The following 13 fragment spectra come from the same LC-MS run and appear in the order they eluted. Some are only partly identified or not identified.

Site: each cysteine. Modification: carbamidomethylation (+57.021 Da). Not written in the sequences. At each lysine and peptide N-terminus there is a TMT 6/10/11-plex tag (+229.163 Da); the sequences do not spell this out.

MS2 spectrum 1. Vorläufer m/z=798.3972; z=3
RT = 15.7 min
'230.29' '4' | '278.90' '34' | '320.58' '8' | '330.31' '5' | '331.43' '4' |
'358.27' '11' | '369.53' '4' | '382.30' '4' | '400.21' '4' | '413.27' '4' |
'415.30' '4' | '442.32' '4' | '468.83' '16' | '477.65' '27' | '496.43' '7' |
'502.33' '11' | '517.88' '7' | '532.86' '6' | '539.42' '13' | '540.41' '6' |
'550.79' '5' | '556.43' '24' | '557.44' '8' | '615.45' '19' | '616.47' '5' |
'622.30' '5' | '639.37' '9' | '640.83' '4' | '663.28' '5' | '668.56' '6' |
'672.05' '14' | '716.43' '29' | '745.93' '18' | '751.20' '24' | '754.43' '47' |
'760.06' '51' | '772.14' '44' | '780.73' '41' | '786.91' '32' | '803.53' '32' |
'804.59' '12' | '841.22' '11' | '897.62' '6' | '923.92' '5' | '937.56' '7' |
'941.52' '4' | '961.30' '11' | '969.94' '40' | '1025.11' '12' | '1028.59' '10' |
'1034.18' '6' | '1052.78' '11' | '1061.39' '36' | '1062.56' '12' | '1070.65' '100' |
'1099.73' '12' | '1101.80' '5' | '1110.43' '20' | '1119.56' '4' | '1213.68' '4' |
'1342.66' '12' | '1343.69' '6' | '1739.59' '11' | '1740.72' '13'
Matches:
  QGSITSPQANEQSVT(ph)PQRR (confidence 0.60)
  QGSITSPQANEQS(ph)VTPQRR (confidence 0.35)
Annotation, assuming the first: y3(2+) = 230.29, y4 = 556.43, y4(2+) = 278.90, b1 = 358.27, b2 = 415.30, b3 = 502.33, b4 = 615.45, b5 = 716.43, b6 = 803.53, b8 = 1028.59, b9 = 1099.73, b10 = 1213.68, b11 = 1342.66, b11(2+) = 672.05, b18(2+) = 1110.43, y3-17 = 442.32, y4-17 = 539.42, y7-98(2+) = 413.27, y8-98(2+) = 477.65, y13-18(2+) = 786.91, y15-98(2+) = 841.22, y16-98(2+) = 897.62, y16-18(2+) = 937.56, y18-98(2+) = 969.94, b18-98(2+) = 1061.39, a1 = 330.31, y4-17+i = 540.41, y4+i = 557.44, b4+i = 616.47, b6+i = 804.59, b11+i = 1343.69

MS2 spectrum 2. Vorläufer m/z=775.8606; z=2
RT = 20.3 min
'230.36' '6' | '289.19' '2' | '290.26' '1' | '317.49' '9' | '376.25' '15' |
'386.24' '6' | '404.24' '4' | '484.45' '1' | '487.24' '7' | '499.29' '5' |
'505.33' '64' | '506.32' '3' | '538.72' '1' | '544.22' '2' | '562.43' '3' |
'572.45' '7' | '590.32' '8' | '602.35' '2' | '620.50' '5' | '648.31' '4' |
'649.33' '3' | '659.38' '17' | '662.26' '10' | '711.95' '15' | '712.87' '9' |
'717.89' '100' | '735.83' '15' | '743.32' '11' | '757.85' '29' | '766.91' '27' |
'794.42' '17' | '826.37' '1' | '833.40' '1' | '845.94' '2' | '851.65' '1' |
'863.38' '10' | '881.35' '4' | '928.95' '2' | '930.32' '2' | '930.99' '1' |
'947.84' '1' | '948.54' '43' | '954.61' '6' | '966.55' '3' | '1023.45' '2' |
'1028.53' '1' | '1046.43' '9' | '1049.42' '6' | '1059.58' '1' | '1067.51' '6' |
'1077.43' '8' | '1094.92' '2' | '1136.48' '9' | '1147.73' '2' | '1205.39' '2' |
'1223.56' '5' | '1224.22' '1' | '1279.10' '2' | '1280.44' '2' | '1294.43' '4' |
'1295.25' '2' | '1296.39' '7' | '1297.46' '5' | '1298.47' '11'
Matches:
  SSWS(ph)SSDEK (confidence 0.70)
  SS(ph)WSSSDEK (confidence 0.25)
Annotation, assuming the first: y2 = 505.33, y3 = 620.50, y5 = 794.42, b2 = 404.24, b3 = 590.32, b7 = 1046.43, y2-18 = 487.24, y3-18 = 602.35, y6-98 = 863.38, y7-98 = 1049.42, y8-98 = 1136.48, b2-18 = 386.24, b3-18 = 572.45, b4-98 = 659.38, b5-18 = 826.37, b6-98 = 833.40, b7-98 = 948.54, b8-98 = 1077.43, a1 = 289.19, a3 = 562.43, y1 or a2 = 376.25, parent-18(2+) = 766.91, y2+i = 506.32

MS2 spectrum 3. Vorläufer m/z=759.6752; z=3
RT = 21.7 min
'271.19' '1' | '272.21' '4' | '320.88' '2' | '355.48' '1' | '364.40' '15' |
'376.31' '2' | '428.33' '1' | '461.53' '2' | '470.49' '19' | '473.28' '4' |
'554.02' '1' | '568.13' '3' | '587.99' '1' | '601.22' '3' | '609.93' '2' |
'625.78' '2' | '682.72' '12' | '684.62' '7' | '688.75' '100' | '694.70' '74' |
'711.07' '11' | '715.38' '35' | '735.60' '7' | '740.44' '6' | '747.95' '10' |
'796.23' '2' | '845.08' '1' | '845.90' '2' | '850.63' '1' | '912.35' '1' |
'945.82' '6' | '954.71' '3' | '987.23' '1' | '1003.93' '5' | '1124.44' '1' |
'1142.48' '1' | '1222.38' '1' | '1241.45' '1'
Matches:
  S(ph)SSQSGSGPSS(ph)PDSVLRPR (confidence 0.20)
  SSS(ph)QSGSGPSS(ph)PDSVLRPR (confidence 0.20)
  SSSQS(ph)GSGPSS(ph)PDSVLRPR (confidence 0.15)
  SS(ph)SQSGSGPSS(ph)PDSVLRPR (confidence 0.15)
  anything else (confidence 0.30)
Annotation, assuming the first: y2 = 272.21, y6(2+) = 364.40, y8(2+) = 470.49, b3-98 = 473.28, b4-98 = 601.22, b17-98(2+) = 954.71

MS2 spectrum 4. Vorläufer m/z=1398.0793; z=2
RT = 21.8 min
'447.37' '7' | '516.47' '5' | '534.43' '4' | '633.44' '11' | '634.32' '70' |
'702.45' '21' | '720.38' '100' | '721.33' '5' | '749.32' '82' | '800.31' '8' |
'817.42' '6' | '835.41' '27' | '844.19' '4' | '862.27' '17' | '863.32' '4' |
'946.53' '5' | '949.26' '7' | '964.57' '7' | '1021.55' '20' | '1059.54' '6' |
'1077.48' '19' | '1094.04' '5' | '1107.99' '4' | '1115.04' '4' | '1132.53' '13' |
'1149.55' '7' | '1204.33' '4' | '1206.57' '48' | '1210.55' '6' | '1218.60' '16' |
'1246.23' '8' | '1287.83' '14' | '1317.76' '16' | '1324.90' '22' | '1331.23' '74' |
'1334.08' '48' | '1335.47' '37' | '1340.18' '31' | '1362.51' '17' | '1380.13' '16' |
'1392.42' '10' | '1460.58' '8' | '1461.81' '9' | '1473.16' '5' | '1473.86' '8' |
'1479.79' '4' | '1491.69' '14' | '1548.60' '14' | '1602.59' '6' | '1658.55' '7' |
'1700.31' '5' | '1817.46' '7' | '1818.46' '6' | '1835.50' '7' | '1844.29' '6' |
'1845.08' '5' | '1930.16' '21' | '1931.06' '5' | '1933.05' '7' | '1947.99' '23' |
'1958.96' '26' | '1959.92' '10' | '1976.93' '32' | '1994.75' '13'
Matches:
  GTMDDISQEEGSS(ph)QGEDSVSGSQR (confidence 0.80)
  GTMDDISQEEGS(ph)SQGEDSVSGSQR (confidence 0.15)
Annotation, assuming the first: y4 = 447.37, y5 = 534.43, y6 = 633.44, y7 = 720.38, y8 = 835.41, y9 = 964.57, y10 = 1021.55, y11 = 1149.55, y14 = 1460.58, b4 = 634.32, b5 = 749.32, b6 = 862.27, b8 = 1077.48, b9 = 1206.57, b10 = 1335.47, b12 = 1479.79, y8-18 = 817.42, y9-18 = 946.53, y11-17 = 1132.53, y12-98 = 1218.60, y14-98 = 1362.51, y15-98 = 1491.69, y23-18(2+) = 1246.23, b8-18 = 1059.54, b13-98 = 1548.60, y13(2+) or y7-18 = 702.45, b6+i = 863.32

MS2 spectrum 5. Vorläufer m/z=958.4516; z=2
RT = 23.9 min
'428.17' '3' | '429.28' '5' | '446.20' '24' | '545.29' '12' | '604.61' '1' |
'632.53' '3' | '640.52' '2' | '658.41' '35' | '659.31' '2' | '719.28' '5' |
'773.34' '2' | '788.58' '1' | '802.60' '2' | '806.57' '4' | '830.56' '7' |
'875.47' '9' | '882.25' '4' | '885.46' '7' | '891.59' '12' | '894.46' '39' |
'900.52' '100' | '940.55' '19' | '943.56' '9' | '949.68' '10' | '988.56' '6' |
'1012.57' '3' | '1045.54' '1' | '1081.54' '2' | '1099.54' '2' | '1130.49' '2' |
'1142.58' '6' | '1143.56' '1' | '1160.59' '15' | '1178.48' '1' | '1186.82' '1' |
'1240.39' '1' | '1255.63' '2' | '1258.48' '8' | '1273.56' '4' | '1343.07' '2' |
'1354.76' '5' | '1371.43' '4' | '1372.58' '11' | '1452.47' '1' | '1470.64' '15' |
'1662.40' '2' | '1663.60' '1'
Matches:
  SGGNSSSS(ph)LGDIVPSSR (confidence 0.90)
  SGGNSSS(ph)SLGDIVPSSR (confidence 0.10)
Modified residues: phosphorylation on S8
Monoisotopic mass: 1914.8887 Da
Annotation, assuming the first: y4 = 446.20, y6 = 658.41, y7 = 773.34, y8 = 830.56, y9 = 943.56, b6 = 719.28, b11 = 1258.48, b12 = 1371.43, b13 = 1470.64, y4-18 = 428.17, y4-17 = 429.28, y10-98 = 1012.57, y11-98 = 1099.54, b8-98 = 875.47, b9-98 = 988.56, b10-98 = 1045.54, b11-98 = 1160.59, b13-98 = 1372.58, y5 or b4 = 545.29, parent-18(2+) = 949.68, y6+i = 659.31

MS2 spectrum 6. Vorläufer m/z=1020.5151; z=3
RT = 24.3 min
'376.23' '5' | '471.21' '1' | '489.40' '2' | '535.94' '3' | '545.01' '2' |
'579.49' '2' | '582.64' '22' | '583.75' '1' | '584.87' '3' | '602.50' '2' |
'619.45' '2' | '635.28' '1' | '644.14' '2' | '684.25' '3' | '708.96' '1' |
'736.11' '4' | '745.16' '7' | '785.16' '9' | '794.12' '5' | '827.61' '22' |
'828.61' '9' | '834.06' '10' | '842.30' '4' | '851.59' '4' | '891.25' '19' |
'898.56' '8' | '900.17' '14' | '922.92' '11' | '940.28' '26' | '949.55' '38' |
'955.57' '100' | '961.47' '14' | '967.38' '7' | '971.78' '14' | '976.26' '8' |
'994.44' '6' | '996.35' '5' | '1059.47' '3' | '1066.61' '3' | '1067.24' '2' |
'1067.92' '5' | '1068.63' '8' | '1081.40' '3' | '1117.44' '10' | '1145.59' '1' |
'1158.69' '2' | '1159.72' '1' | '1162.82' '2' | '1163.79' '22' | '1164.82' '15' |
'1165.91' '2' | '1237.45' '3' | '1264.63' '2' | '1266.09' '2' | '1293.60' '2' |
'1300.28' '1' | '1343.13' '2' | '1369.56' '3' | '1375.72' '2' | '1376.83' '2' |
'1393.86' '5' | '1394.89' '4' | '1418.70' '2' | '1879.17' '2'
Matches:
  KRES(ph)ESESDET(ph)PPAAPQLIK (confidence 0.40)
  KRES(ph)ES(ph)ESDETPPAAPQLIK (confidence 0.25)
  KRES(ph)ESES(ph)DETPPAAPQLIK (confidence 0.20)
Annotation, assuming the first: y1 = 376.23, y2 = 489.40, y3 = 602.50, y5 = 827.61, y6 = 898.56, y8 = 1066.61, y9 = 1163.79, y9(2+) = 582.64, b5(2+) = 584.87, b9(2+) = 794.12, b14(2+) = 1081.40, b15(2+) = 1117.44, y11-98 = 1375.72, b5-98(2+) = 535.94, b6-98(2+) = 579.49, b9-18(2+) = 785.16, b11-98(2+) = 900.17, b15-98(2+) = 1067.92, b19-98(2+) = 1293.60, b11-18(2+) or b11-17(2+) = 940.28, y5+i = 828.61, y9+i = 1164.82

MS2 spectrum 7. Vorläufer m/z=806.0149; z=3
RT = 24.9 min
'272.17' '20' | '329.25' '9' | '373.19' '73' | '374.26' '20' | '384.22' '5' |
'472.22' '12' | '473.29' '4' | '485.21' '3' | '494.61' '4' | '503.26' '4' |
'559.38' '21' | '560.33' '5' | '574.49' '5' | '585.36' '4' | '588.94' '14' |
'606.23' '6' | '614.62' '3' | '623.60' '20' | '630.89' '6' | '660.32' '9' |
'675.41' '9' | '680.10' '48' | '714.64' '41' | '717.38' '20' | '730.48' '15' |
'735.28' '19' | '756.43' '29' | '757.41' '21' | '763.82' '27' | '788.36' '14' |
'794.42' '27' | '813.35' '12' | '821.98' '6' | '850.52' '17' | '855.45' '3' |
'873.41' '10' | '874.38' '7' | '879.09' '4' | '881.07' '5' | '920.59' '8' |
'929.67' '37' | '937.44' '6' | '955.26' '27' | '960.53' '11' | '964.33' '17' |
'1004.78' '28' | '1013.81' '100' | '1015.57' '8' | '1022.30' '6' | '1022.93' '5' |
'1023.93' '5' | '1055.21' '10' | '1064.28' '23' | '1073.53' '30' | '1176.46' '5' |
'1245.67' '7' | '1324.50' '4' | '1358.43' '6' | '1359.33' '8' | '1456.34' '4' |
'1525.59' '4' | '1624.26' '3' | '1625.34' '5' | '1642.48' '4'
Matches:
  TSSTCS(ph)NES(ph)LSVGGTSVTPR (confidence 0.50)
  TS(ph)STCSNES(ph)LSVGGTSVTPR (confidence 0.15)
  T(ph)SSTCSNES(ph)LSVGGTSVTPR (confidence 0.10)
  TSS(ph)TCSNES(ph)LSVGGTSVTPR (confidence 0.10)
Annotation, assuming the first: y2 = 272.17, y3 = 373.19, y4 = 472.22, y5 = 559.38, y6 = 660.32, y7 = 717.38, y9 = 873.41, y10 = 960.53, y11 = 1073.53, b4 = 606.23, b8 = 1176.46, b8(2+) = 588.94, b12 = 1642.48, b12(2+) = 821.98, b13(2+) = 850.52, b14(2+) = 879.09, b15(2+) = 929.67, y8-18 = 756.43, y9-18 = 855.45, b10-98 = 1358.43, b10-98(2+) = 680.10, b11-18 = 1525.59, b15-18(2+) = 920.59, b17-18(2+) = 1013.81, b18-98(2+) = 1023.93, b16-18(2+) or b16-17(2+) = 964.33, y3+i = 374.26, y4+i = 473.29, y5+i = 560.33, y9+i = 874.38

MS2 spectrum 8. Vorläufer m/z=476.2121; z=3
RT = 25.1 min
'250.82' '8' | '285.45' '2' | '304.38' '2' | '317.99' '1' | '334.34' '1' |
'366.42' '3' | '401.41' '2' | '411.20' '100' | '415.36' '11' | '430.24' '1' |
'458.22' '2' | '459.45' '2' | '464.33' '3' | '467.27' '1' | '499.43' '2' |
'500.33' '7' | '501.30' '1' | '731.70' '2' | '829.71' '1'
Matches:
  SLS(ph)YS(ph)PVER (confidence 0.50)
  S(ph)LSYS(ph)PVER (confidence 0.35)
  SLSY(ph)S(ph)PVER (confidence 0.15)
Annotation, assuming the first: y4 = 500.33, y4(2+) = 250.82, b5-98(2+) = 415.36, y4+i = 501.30

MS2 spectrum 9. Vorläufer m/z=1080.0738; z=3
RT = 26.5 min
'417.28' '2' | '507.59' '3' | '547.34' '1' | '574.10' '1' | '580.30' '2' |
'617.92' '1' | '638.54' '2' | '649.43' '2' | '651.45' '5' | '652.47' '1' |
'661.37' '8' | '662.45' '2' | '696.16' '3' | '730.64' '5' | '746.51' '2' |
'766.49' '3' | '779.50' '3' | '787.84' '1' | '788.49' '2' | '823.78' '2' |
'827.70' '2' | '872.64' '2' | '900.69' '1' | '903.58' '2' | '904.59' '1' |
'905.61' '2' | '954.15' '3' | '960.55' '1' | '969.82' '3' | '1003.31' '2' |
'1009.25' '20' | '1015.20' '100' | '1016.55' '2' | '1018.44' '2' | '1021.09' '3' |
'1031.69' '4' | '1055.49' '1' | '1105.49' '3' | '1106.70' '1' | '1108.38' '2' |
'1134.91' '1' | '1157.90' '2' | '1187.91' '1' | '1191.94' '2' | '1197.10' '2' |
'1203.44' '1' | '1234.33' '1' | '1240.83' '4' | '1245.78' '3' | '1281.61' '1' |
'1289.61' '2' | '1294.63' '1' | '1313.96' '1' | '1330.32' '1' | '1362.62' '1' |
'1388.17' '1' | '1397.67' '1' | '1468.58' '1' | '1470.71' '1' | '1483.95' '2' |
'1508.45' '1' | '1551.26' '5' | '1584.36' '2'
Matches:
  EGMNPS(ph)YDEYADS(ph)DEDQHDAYLER (confidence 0.98)
Modified residues: phosphorylation on S6 and phosphorylation on S13
Monoisotopic mass: 3237.1998 Da
Annotation: y4 = 580.30, y5 = 651.45, y6 = 766.49, y7 = 903.58, y8 = 1031.69, y10(2+) = 638.54, y12(2+) = 779.50, y15(2+) = 954.15, b4 = 661.37, y12-98(2+) = 730.64, y16-18(2+) = 1009.25, y19-98(2+) = 1191.94, b8-98 = 1105.49, b19-98(2+) = 1245.78, y5+i = 652.47, b4+i = 662.45, y7+i = 904.59

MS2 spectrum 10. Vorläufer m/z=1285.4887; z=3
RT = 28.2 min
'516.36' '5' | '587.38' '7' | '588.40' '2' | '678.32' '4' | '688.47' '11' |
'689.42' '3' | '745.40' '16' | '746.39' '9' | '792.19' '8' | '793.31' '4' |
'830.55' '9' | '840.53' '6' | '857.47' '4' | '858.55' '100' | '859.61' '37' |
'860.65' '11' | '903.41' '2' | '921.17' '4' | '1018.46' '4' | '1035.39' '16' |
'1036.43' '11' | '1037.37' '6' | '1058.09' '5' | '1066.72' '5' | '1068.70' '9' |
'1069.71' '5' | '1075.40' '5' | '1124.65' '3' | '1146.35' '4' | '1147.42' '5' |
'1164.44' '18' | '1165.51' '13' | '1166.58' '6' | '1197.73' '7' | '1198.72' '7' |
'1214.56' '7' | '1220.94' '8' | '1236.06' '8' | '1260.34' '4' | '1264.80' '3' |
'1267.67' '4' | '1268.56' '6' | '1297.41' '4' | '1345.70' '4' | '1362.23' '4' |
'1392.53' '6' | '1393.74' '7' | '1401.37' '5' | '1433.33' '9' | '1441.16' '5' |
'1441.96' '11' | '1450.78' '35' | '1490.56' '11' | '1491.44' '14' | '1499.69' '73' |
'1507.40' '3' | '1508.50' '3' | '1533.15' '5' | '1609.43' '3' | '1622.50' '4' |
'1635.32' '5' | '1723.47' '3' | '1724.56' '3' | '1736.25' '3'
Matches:
  GASAATGIPLES(ph)DEDS(ph)NDNDNDIENENCM(ox)HTN (confidence 0.90)
Modified residues: phosphorylation on S12, phosphorylation on S16 and oxidation on M29
Monoisotopic mass: 3853.4444 Da
Annotation: y5 = 678.32, y6 = 792.19, y8 = 1035.39, y9 = 1164.44, y11 = 1392.53, y23(2+) = 1450.78, b4 = 516.36, b5 = 587.38, b6 = 688.47, b7 = 745.40, b8 = 858.55, b10 = 1068.70, b11 = 1197.73, y7-18 = 903.41, y8-17 = 1018.46, y9-18 = 1146.35, y9-17 = 1147.42, b8-18 = 840.53, a8 = 830.55, b5+i = 588.40, b6+i = 689.42, b7+i = 746.39, y6+i = 793.31, b8+i = 859.61, y8+i = 1036.43, b10+i = 1069.71, y9+i = 1165.51

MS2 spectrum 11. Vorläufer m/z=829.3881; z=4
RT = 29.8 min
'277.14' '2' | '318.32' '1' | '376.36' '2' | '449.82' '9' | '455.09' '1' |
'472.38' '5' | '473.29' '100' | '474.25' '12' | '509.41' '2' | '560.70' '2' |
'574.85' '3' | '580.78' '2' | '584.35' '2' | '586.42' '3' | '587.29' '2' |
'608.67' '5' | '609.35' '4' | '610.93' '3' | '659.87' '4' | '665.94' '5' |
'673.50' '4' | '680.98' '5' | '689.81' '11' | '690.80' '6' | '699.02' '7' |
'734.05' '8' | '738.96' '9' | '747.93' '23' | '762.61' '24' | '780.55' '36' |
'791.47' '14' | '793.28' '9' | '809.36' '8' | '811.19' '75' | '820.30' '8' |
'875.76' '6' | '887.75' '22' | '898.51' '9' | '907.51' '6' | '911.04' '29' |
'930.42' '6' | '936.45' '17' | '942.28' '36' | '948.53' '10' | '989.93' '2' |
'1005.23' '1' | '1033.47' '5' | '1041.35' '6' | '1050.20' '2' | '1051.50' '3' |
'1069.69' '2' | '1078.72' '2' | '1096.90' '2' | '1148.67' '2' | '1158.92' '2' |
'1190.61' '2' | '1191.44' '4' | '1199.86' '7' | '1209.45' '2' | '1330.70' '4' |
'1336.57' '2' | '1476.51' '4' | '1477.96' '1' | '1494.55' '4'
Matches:
  TASISS(ph)S(ph)PSEGTPTVGSYGCTPQSLPK (confidence 0.25)
  TASIS(ph)SS(ph)PSEGTPTVGSYGCTPQSLPK (confidence 0.15)
  TAS(ph)ISSS(ph)PSEGTPTVGSYGCTPQSLPK (confidence 0.15)
  TAS(ph)IS(ph)SSPSEGTPTVGSYGCTPQSLPK (confidence 0.10)
  anything else (confidence 0.35)
Annotation, assuming the first: y2 = 473.29, y3 = 586.42, y4 = 673.50, y6 = 898.51, y6(2+) = 449.82, y11(2+) = 734.05, y12(2+) = 762.61, y15(2+) = 911.04, y17(2+) = 989.93, b10 = 1336.57, b12 = 1494.55, b19(2+) = 1078.72, b4-18 = 584.35, b12-18 = 1476.51, y2+i = 474.25

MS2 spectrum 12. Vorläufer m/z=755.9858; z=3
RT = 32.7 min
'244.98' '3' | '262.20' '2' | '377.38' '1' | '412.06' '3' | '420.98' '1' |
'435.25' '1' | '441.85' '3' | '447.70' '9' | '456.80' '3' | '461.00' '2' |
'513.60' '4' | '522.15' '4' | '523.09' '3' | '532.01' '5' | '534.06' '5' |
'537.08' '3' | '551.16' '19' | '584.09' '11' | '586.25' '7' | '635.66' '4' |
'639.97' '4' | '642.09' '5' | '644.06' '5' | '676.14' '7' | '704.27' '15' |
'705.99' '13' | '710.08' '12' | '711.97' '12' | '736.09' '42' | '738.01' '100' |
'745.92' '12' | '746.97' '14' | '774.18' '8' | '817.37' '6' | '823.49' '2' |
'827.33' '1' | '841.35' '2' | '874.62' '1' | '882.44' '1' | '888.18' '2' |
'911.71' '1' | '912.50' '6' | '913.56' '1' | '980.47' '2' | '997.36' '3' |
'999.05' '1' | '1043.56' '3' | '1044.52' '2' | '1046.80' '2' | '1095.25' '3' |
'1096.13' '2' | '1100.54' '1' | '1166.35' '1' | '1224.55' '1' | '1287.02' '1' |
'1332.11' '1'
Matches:
  M(ox)SYLTAMGADYLS(ph)CDSR (confidence 0.85)
  anything else (confidence 0.15)
Modified residues: oxidation on M1 and phosphorylation on S13
Monoisotopic mass: 2264.9356 Da
Annotation: y2 = 262.20, y4 = 537.08, y5 = 704.27, y6 = 817.37, y7 = 980.47, y8 = 1095.25, y9(2+) = 584.09, b5 = 841.35, b6 = 912.50, b7 = 1043.56, b8 = 1100.54, b8(2+) = 551.16, b9(2+) = 586.25, b10(2+) = 644.06, y7-98 = 882.44, y7-98(2+) = 441.85, b6+i = 913.56, b7+i = 1044.52, y8+i = 1096.13

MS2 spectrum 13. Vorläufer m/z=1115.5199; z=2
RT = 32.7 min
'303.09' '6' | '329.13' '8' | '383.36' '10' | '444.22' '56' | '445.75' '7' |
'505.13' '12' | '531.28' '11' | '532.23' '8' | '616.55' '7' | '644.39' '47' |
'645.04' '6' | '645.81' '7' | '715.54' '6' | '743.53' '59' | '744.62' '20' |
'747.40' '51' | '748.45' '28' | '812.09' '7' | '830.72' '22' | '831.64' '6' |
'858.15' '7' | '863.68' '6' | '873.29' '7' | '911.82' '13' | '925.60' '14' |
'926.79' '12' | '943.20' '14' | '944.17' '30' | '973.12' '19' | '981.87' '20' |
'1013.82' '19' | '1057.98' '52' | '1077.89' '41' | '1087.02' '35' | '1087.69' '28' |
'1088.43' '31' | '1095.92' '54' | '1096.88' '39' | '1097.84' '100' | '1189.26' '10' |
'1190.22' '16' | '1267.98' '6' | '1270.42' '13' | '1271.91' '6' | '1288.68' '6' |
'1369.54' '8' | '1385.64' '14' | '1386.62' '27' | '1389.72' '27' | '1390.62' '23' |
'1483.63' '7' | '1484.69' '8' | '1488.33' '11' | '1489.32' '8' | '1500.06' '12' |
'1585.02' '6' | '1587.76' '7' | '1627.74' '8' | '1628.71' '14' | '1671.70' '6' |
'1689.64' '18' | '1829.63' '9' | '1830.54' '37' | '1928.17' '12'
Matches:
  VDSLVSLS(ph)EEDLESDQR (confidence 0.98)
Modified residues: phosphorylation on S8
Monoisotopic mass: 2229.0253 Da
Annotation: y2 = 303.09, y4 = 505.13, y6 = 747.40, b1 = 329.13, b2 = 444.22, b3 = 531.28, b4 = 644.39, b5 = 743.53, b11 = 1483.63, y10-17 = 1270.42, y12-98 = 1389.72, b7-18 = 925.60, b11-98 = 1385.64, b13-98 = 1627.74, a4 = 616.55, a5 = 715.54, b5+i = 744.62, y6+i = 748.45, y12-98+i = 1390.62

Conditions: The origin of the sample is Homo sapiens. Sample details: strain: ALL-5 primary acute lymphoblastic leukemia cells; material: cells (G1 phase, elutriated); health: acute lymphoblastic leukemia; medium: Iscove's Modified Dulbecco's Medium with supplements; extract: phosphopeptide enriched (TiO2 and Fe-NTA). Digestion of the proteins employed trypsin. Mass spectrometer used: Orbitrap Fusion Lumos. Fragment m/z values are accurate only to about 0.5.